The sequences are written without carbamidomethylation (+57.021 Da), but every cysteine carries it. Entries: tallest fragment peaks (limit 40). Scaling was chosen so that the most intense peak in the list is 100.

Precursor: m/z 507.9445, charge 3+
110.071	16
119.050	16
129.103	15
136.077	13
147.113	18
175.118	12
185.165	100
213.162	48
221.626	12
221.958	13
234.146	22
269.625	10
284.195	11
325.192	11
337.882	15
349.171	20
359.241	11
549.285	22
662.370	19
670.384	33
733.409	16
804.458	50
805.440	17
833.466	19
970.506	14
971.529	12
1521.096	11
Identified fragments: 175.118 -> y(1) +R; 359.241 -> y(3) +LA; 670.384 -> y(6) +PVD; 833.466 -> y(7) +Y; 970.506 -> y(8) +H; 213.162 -> b(2) +VL; 185.165 -> a(2); 110.071 -> immonium H; 136.077 -> immonium Y
Best hit: VLNPQHYPVDLAR, 0.99
Modified residues: none; Mass error: +1.1 ppm; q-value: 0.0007; Source protein: Nicotinate phosphoribosyltransferase (SP_1421, A0A0H2UQS6); Precursor neutral mass: 1520.812 Da; Order not fixed by the main ion series: V1-L2, N3-Q5, P8-D10, L11-A12
Another precursor seems to contribute: VLAALSIDSK/2 at m/z 508.80, with 147.113 -> y(1); 234.146 -> y(2); 284.195 -> b(3); 349.171 -> y(3); 549.285 -> y(5); 662.370 -> y(6); 733.409 -> y(7)

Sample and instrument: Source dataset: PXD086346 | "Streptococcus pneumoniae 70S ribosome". The origin of the sample is Streptococcus pneumoniae TIGR4. The study checks for ribosomal protein bL27 and its N-terminal processing in purified 70S ribosomes of Streptococcus pneumoniae. Ribosomes from wild-type TIGR4 are compared with those from a TIGR4 mutant lacking the Prp protease, one run each. Conditions of this sample: strain: TIGR4; material: purified 70S ribosome; genotype: wild type; extract: in-gel trypsin digest, three gel slices. The enzyme used for digestion was trypsin. Spectra were acquired on Q Exactive HF.